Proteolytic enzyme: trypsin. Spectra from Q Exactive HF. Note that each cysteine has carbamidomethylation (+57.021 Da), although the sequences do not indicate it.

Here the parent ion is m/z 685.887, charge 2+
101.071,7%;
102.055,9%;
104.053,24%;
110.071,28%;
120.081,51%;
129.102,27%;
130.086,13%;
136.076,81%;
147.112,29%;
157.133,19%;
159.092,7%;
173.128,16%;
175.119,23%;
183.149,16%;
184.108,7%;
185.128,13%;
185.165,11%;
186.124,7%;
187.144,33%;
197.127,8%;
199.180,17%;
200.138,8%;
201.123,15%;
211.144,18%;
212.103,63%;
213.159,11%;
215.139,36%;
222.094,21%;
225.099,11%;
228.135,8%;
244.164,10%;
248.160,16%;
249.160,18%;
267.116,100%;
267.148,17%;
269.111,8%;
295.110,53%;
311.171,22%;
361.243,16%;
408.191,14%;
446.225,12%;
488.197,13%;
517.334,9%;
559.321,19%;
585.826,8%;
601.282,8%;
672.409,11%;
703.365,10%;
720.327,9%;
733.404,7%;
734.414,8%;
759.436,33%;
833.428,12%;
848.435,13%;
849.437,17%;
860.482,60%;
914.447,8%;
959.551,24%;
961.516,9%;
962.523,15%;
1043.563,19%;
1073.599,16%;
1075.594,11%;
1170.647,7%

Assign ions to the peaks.
175.119 → y(1)
559.321 → y(5)
672.409 → y(6)
759.436 → y(7)
860.482 → y(8)
959.551 → y(9)
1073.599 → y(10)
1170.647 → y(11)
585.826 → y(11)^2
201.123 → b(2)
173.128 → a(2)
102.055 → imm(E)

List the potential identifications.
LSPNVTSIAEIAR
Confidence: 99%

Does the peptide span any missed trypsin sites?
Missed cleavages: none.

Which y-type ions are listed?
y1, y5, y6, y7, y8, y9, y10 and y11.

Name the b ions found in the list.
b2.

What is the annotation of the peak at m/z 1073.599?
That's y(10) at m/z 1073.599, in other words the last 10 residues (NVTSIAEIAR), charge 1+.